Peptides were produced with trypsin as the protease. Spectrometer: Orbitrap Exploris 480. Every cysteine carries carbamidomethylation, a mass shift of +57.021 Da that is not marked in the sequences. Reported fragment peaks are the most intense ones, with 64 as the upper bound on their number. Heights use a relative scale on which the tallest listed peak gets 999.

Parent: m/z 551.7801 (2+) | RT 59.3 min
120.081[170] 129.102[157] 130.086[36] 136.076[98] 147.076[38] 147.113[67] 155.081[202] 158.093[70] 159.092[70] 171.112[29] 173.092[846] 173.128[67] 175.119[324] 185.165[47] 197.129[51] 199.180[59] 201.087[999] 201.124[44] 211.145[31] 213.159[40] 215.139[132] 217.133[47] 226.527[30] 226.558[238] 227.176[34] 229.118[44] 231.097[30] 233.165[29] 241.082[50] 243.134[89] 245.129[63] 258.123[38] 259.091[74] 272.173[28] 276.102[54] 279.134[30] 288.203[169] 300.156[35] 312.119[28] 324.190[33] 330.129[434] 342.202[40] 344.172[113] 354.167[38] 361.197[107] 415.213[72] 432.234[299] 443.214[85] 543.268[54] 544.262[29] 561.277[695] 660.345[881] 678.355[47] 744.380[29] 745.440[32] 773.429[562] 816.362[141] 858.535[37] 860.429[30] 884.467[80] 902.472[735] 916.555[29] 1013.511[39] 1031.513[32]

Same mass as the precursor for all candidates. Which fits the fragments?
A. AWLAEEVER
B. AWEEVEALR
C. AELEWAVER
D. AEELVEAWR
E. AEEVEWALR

Option D. Count the b and y ions that match: 3 for A, 4 for B, 6 for C, 11 for D and 7 for E.

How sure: near certain
Annotation:
m/z 175.119: y1+
m/z 361.197: y2+
m/z 432.234: y3+
m/z 561.277: y4+
m/z 660.345: y5+
m/z 773.429: y6+
m/z 902.472: y7+
m/z 1031.513: y8+
m/z 201.087: b2+
m/z 330.129: b3+
m/z 443.214: b4+
m/z 158.093: y1-NH3+
m/z 344.172: y2-NH3+
m/z 415.213: y3-NH3+
m/z 884.467: y7-H2O+
m/z 1013.511: y8-H2O+
m/z 312.119: b3-H2O+
m/z 173.092: a2+
m/z 543.268: precursor-NH3++
m/z 185.165: int LV-CO
m/z 201.124: int VE-CO
m/z 213.159: int LV
m/z 215.139: int EL-CO
m/z 229.118: int VE
m/z 231.097: int EE-CO
m/z 241.082: int EE-H2O
m/z 243.134: int EL
m/z 258.123: int AW
m/z 259.091: int EE
m/z 300.156: int VEA
m/z 324.190: int ELV-H2O
m/z 342.202: int ELV
m/z 159.092: immonium W